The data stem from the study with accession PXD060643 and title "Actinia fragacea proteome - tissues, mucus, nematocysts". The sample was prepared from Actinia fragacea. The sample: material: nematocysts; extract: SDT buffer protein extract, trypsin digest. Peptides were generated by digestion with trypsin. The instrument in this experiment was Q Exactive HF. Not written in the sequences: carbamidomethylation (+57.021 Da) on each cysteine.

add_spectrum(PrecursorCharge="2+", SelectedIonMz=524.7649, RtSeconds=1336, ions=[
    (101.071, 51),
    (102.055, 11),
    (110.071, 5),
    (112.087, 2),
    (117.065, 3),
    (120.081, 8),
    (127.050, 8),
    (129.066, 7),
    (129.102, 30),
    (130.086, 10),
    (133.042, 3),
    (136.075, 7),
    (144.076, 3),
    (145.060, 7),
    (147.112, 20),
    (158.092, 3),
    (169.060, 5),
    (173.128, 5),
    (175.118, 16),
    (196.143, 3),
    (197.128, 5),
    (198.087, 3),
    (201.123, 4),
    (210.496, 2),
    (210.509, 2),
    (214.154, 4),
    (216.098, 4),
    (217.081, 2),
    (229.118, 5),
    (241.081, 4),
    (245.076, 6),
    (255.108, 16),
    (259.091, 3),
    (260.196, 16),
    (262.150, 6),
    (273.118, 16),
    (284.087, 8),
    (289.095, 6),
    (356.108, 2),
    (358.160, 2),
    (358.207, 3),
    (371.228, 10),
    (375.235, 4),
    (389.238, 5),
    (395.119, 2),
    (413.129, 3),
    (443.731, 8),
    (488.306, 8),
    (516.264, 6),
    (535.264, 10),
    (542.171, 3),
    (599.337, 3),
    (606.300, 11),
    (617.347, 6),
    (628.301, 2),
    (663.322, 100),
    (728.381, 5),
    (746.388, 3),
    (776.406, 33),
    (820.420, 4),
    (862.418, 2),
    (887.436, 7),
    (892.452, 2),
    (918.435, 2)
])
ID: GSQIGACISR (99%)
Molecular formula: C41H73N15O15S; Precursor error: +2.0 ppm; Matched intensity: 59%; Cleavages seen: 8 of 9; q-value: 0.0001; Source protein: pyridoxal 5'-phosphate synthase (LOC116304490, A0A6P8IVC3); Location: 135-144; Observed mass: 1047.515 Da; Order taken from the database: G1-S2
Peak labels: 101.07 (immonium Q) | 112.09 (immonium R-17) | 117.07 (a2) | 127.05 (b2-18) | 129.07 (internal-GA) | 133.04 (immonium C(cam)) | 145.06 (b2) | 158.09 (y1-17) | 173.13 (internal-IS-28) | 175.12 (y1) | 198.09 (internal-SQ-18) | 201.12 (internal-IS) | 216.10 (internal-SQ) | 255.11 (b3-18) | 262.15 (y2) | 273.12 (b3) | 289.10 (internal-GAC) | 358.21 (y3-17) | 375.24 (y3) | 443.73 (y8-18^2) | 535.26 (y4) | 606.30 (y5) | 663.32 (y6) | 776.41 (y7) | 887.44 (y8-17)